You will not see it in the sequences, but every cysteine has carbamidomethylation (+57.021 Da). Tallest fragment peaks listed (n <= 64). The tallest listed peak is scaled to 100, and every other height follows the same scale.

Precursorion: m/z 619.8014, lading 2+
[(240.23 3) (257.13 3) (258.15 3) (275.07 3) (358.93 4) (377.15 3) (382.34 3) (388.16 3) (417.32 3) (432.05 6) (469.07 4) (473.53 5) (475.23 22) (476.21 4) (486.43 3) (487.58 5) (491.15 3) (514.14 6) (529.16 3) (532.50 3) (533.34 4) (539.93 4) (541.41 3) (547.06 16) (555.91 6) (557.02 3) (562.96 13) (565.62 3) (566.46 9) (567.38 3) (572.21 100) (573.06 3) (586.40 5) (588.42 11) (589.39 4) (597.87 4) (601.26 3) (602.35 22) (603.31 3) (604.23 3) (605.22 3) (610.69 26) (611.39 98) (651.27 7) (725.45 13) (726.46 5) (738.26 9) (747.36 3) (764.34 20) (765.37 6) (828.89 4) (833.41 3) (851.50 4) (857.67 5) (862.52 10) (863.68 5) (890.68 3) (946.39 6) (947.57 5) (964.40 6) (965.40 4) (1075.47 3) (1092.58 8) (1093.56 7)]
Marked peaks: 475.23 = y4; 588.42 = y5 +I; 725.45 = y6 +H; 862.52 = y7 +H; 377.15 = b3 +CSE; 514.14 = b4 +H; 651.27 = b5 +H; 764.34 = b6 +I; 851.50 = b7 +S; 964.40 = b8 +I; 1092.58 = b9 +Q; 547.06 = b9^2; 258.15 = y2-NH3; 833.41 = b7-H2O; 946.39 = b8-H2O; 1075.47 = b9-NH3; 610.69 = prec-H2O^2; 476.21 = y4 iso1; 589.39 = y5 iso1; 726.46 = y6 iso1; 765.37 = b6 iso1; 863.68 = y7 iso1; 947.57 = b8-H2O iso1; 965.40 = b8 iso1; 1093.56 = b9 iso1
Peptide call: CSEHHISIQK - 0.99
Modified residues: only the fixed ones
Mass error: +0.7 ppm
Explained intensity: 36%
Bond coverage: 7 of 9
Organism: Mus musculus
Neutral mass: 1237.588 Da
Stretches of unproven order: C1-E3

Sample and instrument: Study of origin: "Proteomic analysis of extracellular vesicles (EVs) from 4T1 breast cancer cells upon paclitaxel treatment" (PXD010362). Taxon: Mus musculus. Sample conditions: strain: 4T1; material: extracellular vesicles; treatment: paclitaxel; time: 72 h; medium: EV-depleted medium with 5% FBS. The measurements were made on LTQ Orbitrap Elite. Low-resolution MS/MS; allow 0.5 m/z on fragment masses.